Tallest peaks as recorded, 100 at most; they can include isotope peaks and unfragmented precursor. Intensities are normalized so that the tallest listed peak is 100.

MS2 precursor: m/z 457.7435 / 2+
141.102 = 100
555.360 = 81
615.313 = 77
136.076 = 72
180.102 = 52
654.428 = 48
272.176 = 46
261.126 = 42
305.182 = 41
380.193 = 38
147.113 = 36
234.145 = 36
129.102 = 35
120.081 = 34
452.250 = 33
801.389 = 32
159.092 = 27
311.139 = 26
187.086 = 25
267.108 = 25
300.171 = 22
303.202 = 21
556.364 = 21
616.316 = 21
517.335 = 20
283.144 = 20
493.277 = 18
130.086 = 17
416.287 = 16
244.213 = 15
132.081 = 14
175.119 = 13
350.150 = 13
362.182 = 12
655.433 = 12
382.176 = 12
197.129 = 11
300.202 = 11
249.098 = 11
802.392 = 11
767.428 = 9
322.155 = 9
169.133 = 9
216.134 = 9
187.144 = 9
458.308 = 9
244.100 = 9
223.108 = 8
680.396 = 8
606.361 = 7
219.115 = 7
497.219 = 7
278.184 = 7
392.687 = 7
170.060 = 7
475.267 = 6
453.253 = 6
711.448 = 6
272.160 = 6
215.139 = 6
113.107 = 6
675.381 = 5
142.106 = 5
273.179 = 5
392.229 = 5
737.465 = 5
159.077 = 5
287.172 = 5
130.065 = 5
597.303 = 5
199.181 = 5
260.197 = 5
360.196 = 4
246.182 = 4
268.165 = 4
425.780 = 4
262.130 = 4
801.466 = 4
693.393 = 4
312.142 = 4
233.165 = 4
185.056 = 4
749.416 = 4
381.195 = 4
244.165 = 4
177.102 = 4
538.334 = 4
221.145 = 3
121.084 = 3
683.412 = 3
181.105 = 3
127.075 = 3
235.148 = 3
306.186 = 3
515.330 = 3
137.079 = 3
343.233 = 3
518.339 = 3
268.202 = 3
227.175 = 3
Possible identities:
1) LWYFASK (99%)
Formula: C47H63N9O10
Order not shown by the fragments: none
Peak labels: 147.113 y1, 234.145 y2, 305.182 y3, 452.250 y4, 615.313 y5, 801.389 y6, 300.171 b2, 129.102 y1-18, 130.086 y1-17, 216.134 y2-18, 287.172 y3-18, 597.303 y5-18, 392.687 y6-17^2, 272.176 a2, 382.176 internal YFA, 497.219 internal WYF, 120.081 F immonium, 136.076 Y immonium, 159.092 W immonium, 121.084 F immonium+i, 137.079 Y immonium+i, 235.148 y2+i, 273.179 a2+i, 306.186 y3+i, 453.253 y4+i, 616.316 y5+i, 802.392 y6+i
Likely co-fragmented peptide: EHILLSYTLGVK (3+), giving 246.182 y2, 267.108 b2, 303.202 y3, 380.193 b3, 416.287 y4, 493.277 b4, 517.335 y5, 606.361 b5, 680.396 y6, 693.393 b6, 767.428 y7

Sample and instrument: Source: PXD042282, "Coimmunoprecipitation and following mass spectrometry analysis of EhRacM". The biological source of the sample is Entamoeba histolytica HM-1:IMSS. Sample details: strain: HM-1:IMSS; material: trophozoites; genotype: empty vector (pEhEx-HA mock); treatment: DSP crosslinking; medium: BIS medium; extract: anti-HA co-immunoprecipitation eluate. The peptides result from digestion with trypsin. Measurements were performed with Orbitrap Fusion Lumos as the instrument.